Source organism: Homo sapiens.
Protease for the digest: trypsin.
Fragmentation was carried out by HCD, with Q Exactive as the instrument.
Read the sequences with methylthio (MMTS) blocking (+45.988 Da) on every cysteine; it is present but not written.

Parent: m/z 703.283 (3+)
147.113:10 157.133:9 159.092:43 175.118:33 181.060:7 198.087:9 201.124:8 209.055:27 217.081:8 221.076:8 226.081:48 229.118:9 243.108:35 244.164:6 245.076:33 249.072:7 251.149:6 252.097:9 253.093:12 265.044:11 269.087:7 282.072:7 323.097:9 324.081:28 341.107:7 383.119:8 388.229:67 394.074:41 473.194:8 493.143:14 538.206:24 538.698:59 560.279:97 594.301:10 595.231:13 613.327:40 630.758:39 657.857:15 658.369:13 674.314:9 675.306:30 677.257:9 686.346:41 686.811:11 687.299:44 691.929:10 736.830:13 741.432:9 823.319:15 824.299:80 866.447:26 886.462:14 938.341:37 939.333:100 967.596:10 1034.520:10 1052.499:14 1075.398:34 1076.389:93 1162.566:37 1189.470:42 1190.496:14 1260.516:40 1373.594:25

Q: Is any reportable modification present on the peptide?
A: Yes. On the peptide: deamidation on N13.

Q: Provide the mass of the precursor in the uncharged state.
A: It comes to 2106.827 Da, via (m/z − 1.00728) × 3.

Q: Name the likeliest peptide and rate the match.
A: NQDECVIALHDCN[Deamidated]GDVNR (confident)

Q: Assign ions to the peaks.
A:
y1 175.12
DE-CO internal 217.08
CV-CO internal 221.08
b2-NH3 226.08
b2 243.11
DE internal 245.08
CV internal 249.07
LH internal 251.15
HD internal 253.09
b3-NH3 341.11
y3 388.23
DEC internal 394.07
DECV internal 493.14
y9++ 538.70
y5 560.28
y11++ 630.76
y6 675.31
y12++ 687.30
y13++ 736.83
y7 824.30
y8 939.33
y9 1076.39
y10 1189.47
y11 1260.52
y12 1373.59

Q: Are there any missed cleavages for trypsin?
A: Zero.